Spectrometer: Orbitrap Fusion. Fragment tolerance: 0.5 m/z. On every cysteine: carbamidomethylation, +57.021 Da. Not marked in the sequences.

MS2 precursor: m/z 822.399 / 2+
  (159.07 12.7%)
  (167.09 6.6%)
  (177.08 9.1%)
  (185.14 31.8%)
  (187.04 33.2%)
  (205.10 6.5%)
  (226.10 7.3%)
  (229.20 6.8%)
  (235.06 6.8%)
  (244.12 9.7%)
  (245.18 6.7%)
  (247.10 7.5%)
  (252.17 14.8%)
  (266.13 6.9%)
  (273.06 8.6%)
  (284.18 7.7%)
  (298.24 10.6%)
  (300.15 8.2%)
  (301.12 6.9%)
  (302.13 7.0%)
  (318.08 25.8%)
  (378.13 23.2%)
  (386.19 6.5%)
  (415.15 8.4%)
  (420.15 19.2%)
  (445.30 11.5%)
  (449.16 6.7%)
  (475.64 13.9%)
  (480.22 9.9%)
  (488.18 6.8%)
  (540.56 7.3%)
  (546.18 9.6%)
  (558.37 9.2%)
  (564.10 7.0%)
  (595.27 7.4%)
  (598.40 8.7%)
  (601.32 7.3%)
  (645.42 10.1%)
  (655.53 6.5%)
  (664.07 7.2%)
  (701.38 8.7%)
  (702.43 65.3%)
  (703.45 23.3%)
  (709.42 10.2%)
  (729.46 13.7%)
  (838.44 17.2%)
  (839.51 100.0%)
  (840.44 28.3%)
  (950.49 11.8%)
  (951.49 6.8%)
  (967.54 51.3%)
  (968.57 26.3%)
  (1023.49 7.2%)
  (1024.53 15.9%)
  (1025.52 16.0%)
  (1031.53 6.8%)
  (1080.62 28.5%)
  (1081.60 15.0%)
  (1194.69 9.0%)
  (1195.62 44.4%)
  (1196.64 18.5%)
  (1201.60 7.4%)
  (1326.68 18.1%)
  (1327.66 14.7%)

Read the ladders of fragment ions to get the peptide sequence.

From precursor m/z 822.399 and charge 2+, the neutral mass comes to 1642.783 Da.

Reading the y ions from the C-terminus, with water plus a proton (19.018) as the start:
y(n) 185.14: +166.12 = a gap that this step does not resolve
y(n) 298.24: +113.10 = L/I
y(n) 445.30: +147.06 = F
y(n) 558.37: +113.07 = L/I
y(n) 645.42: +87.05 = S
y(n) 702.43: +57.01 = G
y(n) 839.51: +137.08 = H
y(n) 967.54: +128.03 = K/Q
y(n) 1080.62: +113.08 = L/I
y(n) 1195.62: +115.00 = D
y(n) 1326.68: +131.06 = M
From the last y ion up to MH+: 317.11 = tentatively M + W, order unknown

Series: b; read from: N-terminus; start: a proton (1.007):
b(n) 187.04: +186.03 = tentatively W, or A + D, or E + G, or S + V, order unknown
b(n) 318.08: +131.04 = M
b(n) 449.16: +131.08 = M
b(n) 564.10: +114.94 = D

Together the steps give {186.03}MMDL(K/Q)HGSLFL{166.12}, with each open stretch written as its mass. Leu and Ile weigh the same, so both are written L.

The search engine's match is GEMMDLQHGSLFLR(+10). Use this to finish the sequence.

Gap 186.03 -> GE (186.064)
Gap 166.12 -> R(+10) (166.109)
Its calculated mass is 1642.784 Da, and the precursor gives 1642.783.

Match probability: 0.99
Assigned peaks:
| m/z | ion |
|---|---|
| 185.14 | y1 |
| 298.24 | y2 |
| 445.30 | y3 |
| 558.37 | y4 |
| 645.42 | y5 |
| 702.43 | y6 |
| 839.51 | y7 |
| 420.15 | y7^2 |
| 967.54 | y8 |
| 1080.62 | y9 |
| 1195.62 | y10 |
| 598.40 | y10^2 |
| 1326.68 | y11 |
| 664.07 | y11^2 |
| 729.46 | y12^2 |
| 187.04 | b2 |
| 318.08 | b3 |
| 449.16 | b4 |
| 564.10 | b5 |
| 167.09 | y1-18 |
| 950.49 | y8-17 |
| 300.15 | b3-18 |
| 546.18 | b5-18 |
| 159.07 | a2 |
| 703.45 | y6 iso1 |
| 840.44 | y7 iso1 |
| 951.49 | y8-17 iso1 |
| 968.57 | y8 iso1 |
| 1081.60 | y9 iso1 |
| 1196.64 | y10 iso1 |
| 1327.66 | y11 iso1 |